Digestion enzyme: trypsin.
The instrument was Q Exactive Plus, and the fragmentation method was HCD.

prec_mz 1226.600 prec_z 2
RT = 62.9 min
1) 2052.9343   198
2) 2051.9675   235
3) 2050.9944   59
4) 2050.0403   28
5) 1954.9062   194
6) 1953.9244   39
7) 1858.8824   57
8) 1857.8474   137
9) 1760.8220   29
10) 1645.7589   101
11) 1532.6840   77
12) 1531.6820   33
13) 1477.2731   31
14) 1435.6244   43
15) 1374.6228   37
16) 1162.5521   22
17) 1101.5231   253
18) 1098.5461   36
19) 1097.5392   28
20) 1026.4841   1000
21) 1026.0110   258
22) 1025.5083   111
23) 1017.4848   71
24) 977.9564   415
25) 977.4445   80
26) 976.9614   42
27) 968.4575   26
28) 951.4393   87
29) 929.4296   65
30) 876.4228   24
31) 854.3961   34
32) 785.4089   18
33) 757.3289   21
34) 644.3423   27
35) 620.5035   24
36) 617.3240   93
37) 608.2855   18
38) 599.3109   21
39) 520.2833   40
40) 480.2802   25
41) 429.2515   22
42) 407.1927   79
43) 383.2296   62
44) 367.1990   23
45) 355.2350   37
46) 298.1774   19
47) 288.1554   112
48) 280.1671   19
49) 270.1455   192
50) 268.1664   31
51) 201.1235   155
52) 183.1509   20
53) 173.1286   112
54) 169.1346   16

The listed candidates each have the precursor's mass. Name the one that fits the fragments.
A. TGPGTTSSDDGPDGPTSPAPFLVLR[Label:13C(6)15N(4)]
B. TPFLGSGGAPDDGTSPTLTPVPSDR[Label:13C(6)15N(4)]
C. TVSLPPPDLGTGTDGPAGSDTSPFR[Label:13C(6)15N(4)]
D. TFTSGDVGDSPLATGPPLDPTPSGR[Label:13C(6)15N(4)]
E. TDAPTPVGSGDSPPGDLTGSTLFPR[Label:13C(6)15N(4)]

C; TVSLPPPDLGTGTDGPAGSDTSPFR[Label:13C(6)15N(4)]. b and y ions matched: 0 for A, 0 for B, 16 for C, 0 for D and 1 for E.

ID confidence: very high, 99%
Annotated peaks: y21^2 (1026.4841); y20^2 (977.9564); y11 (1101.5231); y21 (2051.9675); y20 (1954.9062); b3-H2O (270.1455); b2 (201.1235); y19 (1857.8474); b3 (288.1554); a2 (173.1286); y17 (1645.7589); y5 (617.3240); int PPPD (407.1927); y16 (1532.6840); y21-H2O^2 (1017.4848); y19^2 (929.4296); b4-H2O (383.2296); y14 (1374.6228); y18 (1760.8220); b5-H2O (480.2802); y8 (876.4228); y3 (429.2515); y5-H2O (599.3109); int SLP-H2O (280.1671); int SLP (298.1774)